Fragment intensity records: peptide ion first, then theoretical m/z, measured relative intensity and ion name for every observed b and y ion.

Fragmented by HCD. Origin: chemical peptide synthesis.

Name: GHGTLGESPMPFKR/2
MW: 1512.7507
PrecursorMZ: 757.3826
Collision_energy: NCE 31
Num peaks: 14
175.119 400 y1
195.088 999 b2
252.109 400 b3
353.157 400 b4
466.241 400 b5
547.335 400 y4
660.342 200 y12++
739.337 400 b8
775.428 400 y6
862.460 599 y7
1048.524 999 y9
1161.609 400 y10
1262.656 200 y11
1319.678 999 y12

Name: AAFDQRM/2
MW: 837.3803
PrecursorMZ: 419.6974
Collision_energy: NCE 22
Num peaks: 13
143.081 360 b2
150.058 20 y1
290.150 60 b3
306.159 20 y2
345.172 20 b6++
348.660 779 y5++
384.179 110 y6++
434.218 280 y3
533.235 10 b5
549.245 519 y4
689.337 30 b6
696.313 999 y5
767.350 120 y6

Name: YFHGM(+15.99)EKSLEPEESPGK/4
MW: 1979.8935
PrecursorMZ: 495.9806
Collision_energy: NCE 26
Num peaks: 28
147.113 50 y1
151.097 40 y3++
194.613 40 y4++
204.134 100 y2
301.187 509 y3
311.139 20 b2
372.182 709 y7++
388.219 400 y4
413.522 130 b10+++
445.873 170 b11+++
448.198 80 b3
455.200 20 b7++
488.887 30 b12+++
498.716 50 b8++
517.262 599 y5
555.258 150 b9++
606.617 30 y16+++
612.270 20 b16+++
619.779 999 b10++
646.304 180 y6
652.255 20 b5
668.306 120 b11++
732.827 190 b12++
743.357 220 y7
781.297 50 b6
797.348 70 b13++
909.392 40 b7
1238.551 20 b10

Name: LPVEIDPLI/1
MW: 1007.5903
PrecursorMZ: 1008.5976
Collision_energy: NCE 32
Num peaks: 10
211.144 410 b2
245.186 50 y2
310.213 210 b3
342.239 290 y3
439.255 999 b4
457.266 100 y4
552.339 210 b5
667.366 849 b6
764.419 70 b7
877.503 90 b8

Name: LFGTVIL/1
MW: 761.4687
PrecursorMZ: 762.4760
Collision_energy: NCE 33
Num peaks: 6
245.186 351 y2
261.160 999 b2
318.181 500 b3
419.229 925 b4
518.297 759 b5
631.381 111 b6

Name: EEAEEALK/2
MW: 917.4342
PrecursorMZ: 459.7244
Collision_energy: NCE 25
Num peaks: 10
147.113 350 y1
259.092 160 b2
260.197 190 y2
330.130 110 b3
330.682 330 y6++
331.234 340 y3
460.277 809 y4
589.319 500 y5
660.356 999 y6
789.399 50 y7

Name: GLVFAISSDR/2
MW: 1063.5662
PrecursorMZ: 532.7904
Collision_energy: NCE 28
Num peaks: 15
171.113 290 b2
175.119 50 y1
270.181 390 b3
290.146 10 y2
377.178 110 y3
398.203 50 y7++
417.250 40 b4
447.738 40 y8++
464.210 420 y4
488.287 120 b5
577.294 529 y5
601.371 30 b6
648.331 749 y6
795.400 999 y7
894.468 180 y8

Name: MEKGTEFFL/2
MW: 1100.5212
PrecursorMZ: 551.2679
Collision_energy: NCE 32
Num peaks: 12
132.102 769 y1
261.090 130 b2
279.170 829 y2
338.652 40 b6++
389.185 120 b3
412.186 110 b7++
446.207 60 b4
547.254 80 b5
676.297 460 b6
823.365 999 b7
841.445 170 y7
970.434 220 b8